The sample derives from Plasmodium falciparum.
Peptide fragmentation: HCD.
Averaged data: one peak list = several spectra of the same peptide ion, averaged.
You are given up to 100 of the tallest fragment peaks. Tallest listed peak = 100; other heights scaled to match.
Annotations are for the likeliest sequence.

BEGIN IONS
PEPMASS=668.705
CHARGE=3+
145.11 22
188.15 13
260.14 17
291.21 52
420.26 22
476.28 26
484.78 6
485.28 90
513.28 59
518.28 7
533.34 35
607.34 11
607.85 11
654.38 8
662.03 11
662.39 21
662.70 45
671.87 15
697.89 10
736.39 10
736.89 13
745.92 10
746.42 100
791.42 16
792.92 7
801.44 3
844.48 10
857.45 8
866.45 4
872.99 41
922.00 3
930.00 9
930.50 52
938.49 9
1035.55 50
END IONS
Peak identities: 291.21 y1; 420.26 y2; 533.34 y3; 662.39 y4; 791.42 y5; 938.49 y6; 1035.55 y7; 518.28 y7^2; 654.38 y8^2; 697.89 y9^2; 746.42 y10^2; 844.48 y12^2; 872.99 y13^2; 260.14 b1; 513.28 b4; 485.28 b7^2; 607.34 b9^2; 671.87 b10^2; 736.39 b11^2; 792.92 b12^2; 857.45 b13^2; 476.28 b7-H2O^2; 662.70 parent-H2O^3; 145.11 tag ion; 607.85 b9^2 isotope; 736.89 b11^2 isotope
Sequences that fit: {"[+144.1021]-DGPVPSK[+144.1021]PFEEIEK[+144.1021]": "firm"}
Chemical formula: C83[13C]9H146N19[15N]3O27
Calculated monoisotopic mass: 2003.0941 Da
Stretches of unproven order: P3-V4